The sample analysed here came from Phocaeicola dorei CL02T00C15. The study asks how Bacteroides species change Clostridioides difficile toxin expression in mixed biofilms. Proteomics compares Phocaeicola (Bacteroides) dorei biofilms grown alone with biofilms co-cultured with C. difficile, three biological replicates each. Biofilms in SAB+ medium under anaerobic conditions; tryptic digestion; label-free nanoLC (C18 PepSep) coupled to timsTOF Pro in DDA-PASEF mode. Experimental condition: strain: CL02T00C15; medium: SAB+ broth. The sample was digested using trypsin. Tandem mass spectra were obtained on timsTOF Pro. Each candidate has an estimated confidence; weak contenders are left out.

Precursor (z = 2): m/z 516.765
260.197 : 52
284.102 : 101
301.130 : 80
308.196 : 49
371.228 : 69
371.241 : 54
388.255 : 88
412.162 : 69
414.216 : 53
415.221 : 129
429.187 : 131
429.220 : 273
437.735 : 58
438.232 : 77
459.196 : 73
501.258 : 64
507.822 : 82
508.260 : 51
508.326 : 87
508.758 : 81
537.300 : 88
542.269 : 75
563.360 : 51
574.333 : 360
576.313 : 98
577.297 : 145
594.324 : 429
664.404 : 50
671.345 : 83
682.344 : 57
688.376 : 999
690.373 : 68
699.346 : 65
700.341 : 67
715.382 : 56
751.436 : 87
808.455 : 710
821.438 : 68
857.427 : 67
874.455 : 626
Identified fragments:
260.197	y2
301.130	internal-WN
371.228	y3-NH3
388.255	y3
429.187	internal-NWQ
429.220	y6-NH3^2
437.735	y6^2
459.196	b4
542.269	internal-NWQL
574.333	y4
671.345	y5-NH3
688.376	y5
857.427	y6-NH3
874.455	y6
Best hit: SAWNWQLK
Conf.: 99%
Monoisotopic mass: 1031.5189 Da | Cleavages seen: 5 of 7 | Source protein: UDP-glucose 4-epimerase (galE, A0A5C6KWG7) | Protein positions: 330-337 | Species: Phocaeicola dorei | Neutral mass: 1031.515 Da | Order taken from the database: S1-A2, L7-K8